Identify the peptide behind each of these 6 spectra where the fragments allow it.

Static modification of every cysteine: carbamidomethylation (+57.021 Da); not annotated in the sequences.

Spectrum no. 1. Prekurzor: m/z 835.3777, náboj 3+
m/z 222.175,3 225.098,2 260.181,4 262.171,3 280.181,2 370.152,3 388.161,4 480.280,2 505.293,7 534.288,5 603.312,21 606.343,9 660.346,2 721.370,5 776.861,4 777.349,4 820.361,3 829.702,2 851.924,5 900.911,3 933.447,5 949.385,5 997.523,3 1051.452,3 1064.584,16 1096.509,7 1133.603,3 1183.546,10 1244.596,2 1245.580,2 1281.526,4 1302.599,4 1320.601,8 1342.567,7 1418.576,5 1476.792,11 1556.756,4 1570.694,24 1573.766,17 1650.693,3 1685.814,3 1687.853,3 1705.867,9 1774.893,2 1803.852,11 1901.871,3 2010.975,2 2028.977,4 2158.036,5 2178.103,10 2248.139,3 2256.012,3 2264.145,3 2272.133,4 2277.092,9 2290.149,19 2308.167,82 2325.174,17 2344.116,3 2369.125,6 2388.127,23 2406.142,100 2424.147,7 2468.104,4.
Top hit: SR[Label:13C(6)]FHS[Phospho]PSTTWS[Phospho]PNK[Label:2H(4)]DTPQEK[Label:2H(4)]
Chance of being right: 95%
Close rivals: none
Chemical formula: C95[13C]6H146[2H]8N30O40P2 | Monoisotopic mass: 2503.1117 Da | Precursor error: -0.2 ppm | Taxon: Homo sapiens | Order not fixed by the main ion series: S1-H4, P6-S11, P12-K14, P17-Q18, E19-K20
Peak annotations: 280.18 is y2; 505.29 is y4; 606.34 is y5; 721.37 is y6; 1064.58 is y9; 1803.85 is y15; 534.29 is b4; 262.17 is y2-H2O; 1133.60 is y10-H3PO4; 660.35 is y11-H3PO4^2; 1705.87 is y15-H3PO4; 603.31 is b5-H3PO4; 1342.57 is b11-H3PO4; 900.91 is b15-H3PO4^2; 1901.87 is b16-H3PO4; 2256.01 is b19-H3PO4; 829.70 is p-NH3^3

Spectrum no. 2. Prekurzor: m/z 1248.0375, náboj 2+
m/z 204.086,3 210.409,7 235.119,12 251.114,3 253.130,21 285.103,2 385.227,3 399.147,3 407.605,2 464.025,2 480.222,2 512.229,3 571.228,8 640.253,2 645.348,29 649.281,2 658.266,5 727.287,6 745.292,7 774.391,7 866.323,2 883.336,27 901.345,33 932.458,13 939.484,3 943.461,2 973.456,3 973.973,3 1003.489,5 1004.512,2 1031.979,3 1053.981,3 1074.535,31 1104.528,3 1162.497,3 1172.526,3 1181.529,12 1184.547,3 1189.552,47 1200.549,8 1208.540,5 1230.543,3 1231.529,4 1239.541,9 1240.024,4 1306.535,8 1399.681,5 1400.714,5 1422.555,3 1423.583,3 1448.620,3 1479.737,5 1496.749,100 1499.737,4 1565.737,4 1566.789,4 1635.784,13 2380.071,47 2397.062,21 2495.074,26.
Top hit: TATCHSSSS[Phospho]PPIDAASAEPYGFR[Label:13C(6)]
Chance of being right: 85%
Close rivals: TATCHSSS[Phospho]SPPIDAASAEPYGFR[Label:13C(6)] [10%]
Same sequence; the site is what is uncertain.
Chemical formula: C96[13C]6H154N29O40PS | Monoisotopic mass: 2494.0567 Da | Precursor error: +1.5 ppm | Taxon: Homo sapiens | Order not fixed by the main ion series: T1-H5, S8-S9, P11-I12, S16-A17, P19-Y20, G21-R23
Peak annotations, taking the likeliest candidate: 385.23 is y3; 645.35 is y5; 774.39 is y6; 932.46 is y8; 1003.49 is y9; 1074.54 is y10; 1189.55 is y11; 1399.68 is y13; 1496.75 is y14; 571.23 is b5; 658.27 is b6; 745.29 is b7; 1306.54 is b12; 1172.53 is y11-NH3; 1479.74 is y14-NH3; 640.25 is b6-H2O; 727.29 is b7-H2O; 901.35 is b9-H3PO4; 1208.54 is b12-H3PO4; 1239.54 is p-NH3^2; 2495.07 is p; 399.15 is internal TCH

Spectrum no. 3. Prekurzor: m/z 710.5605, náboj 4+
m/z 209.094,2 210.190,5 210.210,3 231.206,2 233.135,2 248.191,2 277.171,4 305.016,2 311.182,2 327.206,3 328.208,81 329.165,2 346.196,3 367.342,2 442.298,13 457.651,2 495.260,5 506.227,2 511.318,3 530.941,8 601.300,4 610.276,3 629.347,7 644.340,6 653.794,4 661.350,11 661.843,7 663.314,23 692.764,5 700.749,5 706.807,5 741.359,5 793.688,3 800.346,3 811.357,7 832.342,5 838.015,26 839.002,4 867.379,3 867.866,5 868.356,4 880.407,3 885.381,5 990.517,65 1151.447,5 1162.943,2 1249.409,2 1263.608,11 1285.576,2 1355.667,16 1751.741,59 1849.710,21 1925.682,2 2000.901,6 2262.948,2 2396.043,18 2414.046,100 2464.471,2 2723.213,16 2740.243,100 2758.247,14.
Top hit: R[Label:13C(6)]NS[Phospho]CNQCNEPR[Label:13C(6)]PEDSR[Label:13C(6)]PSGGDFR[Label:13C(6)]
Chance of being right: 90%
Close rivals: none
Chemical formula: C82[13C]24H168N41O44PS2 | Monoisotopic mass: 2838.2153 Da | Precursor error: -0.8 ppm | Taxon: Homo sapiens | Order not fixed by the main ion series: R1-N2, C4-E9, P10-D14, S15-R16, P17-D21, F22-R23
Peak annotations: 328.21 is y2; 741.36 is y7; 990.52 is y9; 530.94 is y14^3; 2396.04 is y20; 277.17 is b2; 1249.41 is b9; 1849.71 is b14; 838.02 is b21^3; 311.18 is y2-NH3; 346.20 is b3-H3PO4; 506.23 is b4-H3PO4; 1151.45 is b9-H3PO4; 1751.74 is b14-H3PO4; 2000.90 is b16-H3PO4; 2414.05 is b21-H3PO4; 601.30 is internal PR[Label:13C(6)]PED

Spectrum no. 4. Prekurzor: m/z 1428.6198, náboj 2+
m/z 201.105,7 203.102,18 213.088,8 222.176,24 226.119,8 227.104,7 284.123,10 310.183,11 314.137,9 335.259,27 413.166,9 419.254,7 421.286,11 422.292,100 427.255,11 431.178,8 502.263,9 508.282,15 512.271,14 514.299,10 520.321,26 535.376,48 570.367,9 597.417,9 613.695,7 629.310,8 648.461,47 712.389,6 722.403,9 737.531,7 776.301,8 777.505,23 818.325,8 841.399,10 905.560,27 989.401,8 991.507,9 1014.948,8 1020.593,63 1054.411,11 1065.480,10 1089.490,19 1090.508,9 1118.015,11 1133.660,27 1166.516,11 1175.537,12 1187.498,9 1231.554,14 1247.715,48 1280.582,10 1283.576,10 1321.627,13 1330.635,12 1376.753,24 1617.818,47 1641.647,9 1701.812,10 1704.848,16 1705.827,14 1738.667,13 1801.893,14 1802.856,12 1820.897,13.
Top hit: VVIDSDT[Phospho]EDSGS[Phospho]DENLDQELLSLAK[Label:2H(4)]
Chance of being right: 75%
Close rivals: VVIDSDT[Phospho]EDS[Phospho]GSDENLDQELLSLAK[Label:2H(4)] [10%]; VVIDS[Phospho]DTEDSGS[Phospho]DENLDQELLSLAK[Label:2H(4)] [5%]
Same sequence; the site is what is uncertain.
Taxon: Homo sapiens
Peak annotations, taking the likeliest candidate: 222.18 is y2; 335.26 is y3; 422.29 is y4; 535.38 is y5; 648.46 is y6; 777.51 is y7; 905.56 is y8; 1020.59 is y9; 1247.72 is y11; 1376.75 is y12; 1802.86 is y16; 427.26 is b4; 629.31 is b6; 1617.82 is y15-H3PO4; 1704.85 is y16-H3PO4; 1014.95 is y18-H2O^2; 1065.48 is y19-H3PO4^2; 1166.52 is y21-H3PO4^2; 841.40 is b8-H3PO4; 1738.67 is b16-H3PO4; 431.18 is internal IDSD

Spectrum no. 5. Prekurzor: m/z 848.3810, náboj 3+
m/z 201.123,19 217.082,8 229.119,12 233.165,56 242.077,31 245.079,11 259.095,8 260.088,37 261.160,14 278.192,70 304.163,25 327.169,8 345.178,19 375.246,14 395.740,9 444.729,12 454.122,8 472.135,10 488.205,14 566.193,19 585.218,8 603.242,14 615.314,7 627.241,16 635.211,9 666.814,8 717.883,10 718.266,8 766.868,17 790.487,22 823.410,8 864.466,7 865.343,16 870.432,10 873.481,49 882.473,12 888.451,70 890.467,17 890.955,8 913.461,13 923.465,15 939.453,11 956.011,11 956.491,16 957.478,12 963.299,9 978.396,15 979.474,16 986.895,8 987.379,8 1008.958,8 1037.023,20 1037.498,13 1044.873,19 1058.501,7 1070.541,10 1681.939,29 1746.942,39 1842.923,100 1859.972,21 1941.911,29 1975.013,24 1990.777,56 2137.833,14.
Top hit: GSDIDNPTLTVM[Oxidation]DIS[Phospho]PPSR[Label:13C(6)]S[Phospho]PR[Label:13C(6)]
Chance of being right: 85%
Close rivals: anything else [15%]
Chemical formula: C86[13C]12H165N29O43P2S | Monoisotopic mass: 2542.1215 Da | Precursor error: -0.1 ppm | Taxon: Homo sapiens | Order not fixed by the main ion series: G1-D3, I4-D5, P7-S15, P16-S18, R19-S20, P21-R22
Peak annotations: 278.19 is y2; 304.16 is y4^2; 888.45 is y7; 444.73 is y7^2; 1941.91 is y16; 260.09 is b3; 488.21 is b5; 870.43 is y7-H2O; 395.74 is y7-H3PO4^2; 957.48 is y8-H3PO4; 666.81 is y11-H3PO4^2; 766.87 is y13-H3PO4^2; 823.41 is y14-H3PO4^2; 979.47 is y17-H3PO4^2; 242.08 is b3-H2O; 585.22 is b6-NH3

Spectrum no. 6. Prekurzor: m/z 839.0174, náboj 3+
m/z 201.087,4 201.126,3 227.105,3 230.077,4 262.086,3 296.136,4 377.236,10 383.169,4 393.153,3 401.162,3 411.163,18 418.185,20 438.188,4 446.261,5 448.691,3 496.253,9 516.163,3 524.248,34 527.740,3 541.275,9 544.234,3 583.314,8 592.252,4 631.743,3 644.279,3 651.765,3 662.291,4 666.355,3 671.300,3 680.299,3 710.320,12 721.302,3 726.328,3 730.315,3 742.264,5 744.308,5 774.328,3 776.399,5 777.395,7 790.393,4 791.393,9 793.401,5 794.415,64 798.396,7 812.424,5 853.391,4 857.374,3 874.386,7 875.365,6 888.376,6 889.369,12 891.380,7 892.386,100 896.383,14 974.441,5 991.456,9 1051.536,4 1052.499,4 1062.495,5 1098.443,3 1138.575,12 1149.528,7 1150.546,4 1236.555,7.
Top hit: HGTDLWIDNM[Oxidation]S[Phospho]SAVPNHS[Phospho]PEK[Label:2H(4)]
Chance of being right: 95%
Close rivals: none
Chemical formula: C100H149[2H]4N29O41P2S | Monoisotopic mass: 2514.0226 Da | Precursor error: +3.1 ppm | Taxon: Homo sapiens | Order not fixed by the main ion series: H1-G2, I7-S11, P15-H17, P19-K21
Peak annotations: 377.24 is y3; 544.23 is y4; 892.39 is y7; 991.46 is y8; 1062.50 is y9; 1149.53 is y10; 774.33 is y19^3; 296.14 is b3; 411.16 is b4; 524.25 is b5; 710.32 is b6; 446.26 is y4-H3PO4; 583.31 is y5-H3PO4; 794.42 is y7-H3PO4; 874.39 is y7-H2O; 875.37 is y7-NH3; 438.19 is y7-NH3^2; 974.44 is y8-NH3; 393.15 is b4-H2O; 383.17 is a4; 496.25 is a5; 227.11 is internal PE; 230.08 is internal DN; 262.09 is internal NM[Oxidation]; 516.16 is internal PNHS[Phospho]

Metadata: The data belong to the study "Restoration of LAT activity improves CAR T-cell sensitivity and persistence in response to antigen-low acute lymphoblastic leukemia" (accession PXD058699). The sample originates from Homo sapiens. Enzyme: trypsin. Source instrument: Q Exactive HF-X. Charge deconvolution was applied to those fragments whose charge was readable.